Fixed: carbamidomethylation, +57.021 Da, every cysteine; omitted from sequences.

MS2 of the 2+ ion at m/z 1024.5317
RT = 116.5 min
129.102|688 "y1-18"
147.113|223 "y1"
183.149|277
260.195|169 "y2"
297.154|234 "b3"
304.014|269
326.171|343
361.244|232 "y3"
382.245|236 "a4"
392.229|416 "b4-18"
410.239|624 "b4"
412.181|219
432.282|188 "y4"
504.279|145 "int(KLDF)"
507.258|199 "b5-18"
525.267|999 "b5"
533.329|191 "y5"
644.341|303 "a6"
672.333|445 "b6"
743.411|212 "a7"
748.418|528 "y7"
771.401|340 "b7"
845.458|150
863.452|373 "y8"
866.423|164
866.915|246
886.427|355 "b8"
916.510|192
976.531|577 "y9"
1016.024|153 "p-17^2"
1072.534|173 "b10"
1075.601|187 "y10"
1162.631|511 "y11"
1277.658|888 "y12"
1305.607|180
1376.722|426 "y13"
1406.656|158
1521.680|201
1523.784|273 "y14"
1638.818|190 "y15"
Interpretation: [Gln->pyro-Glu]-QGKLDFVDSVLDSQTATIK
Confidence: 0.99
Error: +0.7 ppm
Explained intensity: 81%
Bond coverage: 15 of 18
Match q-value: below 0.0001
Protein match: Efflux transporter, RND family, MFP subunit (ttgA, A0AAI8QGT8)
Position in protein: 245-263
Stretches of unproven order: Q1-K3, S13-Q14

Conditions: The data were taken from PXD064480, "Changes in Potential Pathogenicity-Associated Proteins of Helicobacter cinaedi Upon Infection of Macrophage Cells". Sample from Helicobacter cinaedi CCUG 18818 = ATCC BAA-847. Sample details: strain: ATCC BAA-847. The digestion used trypsin. The instrument was Q Exactive HF.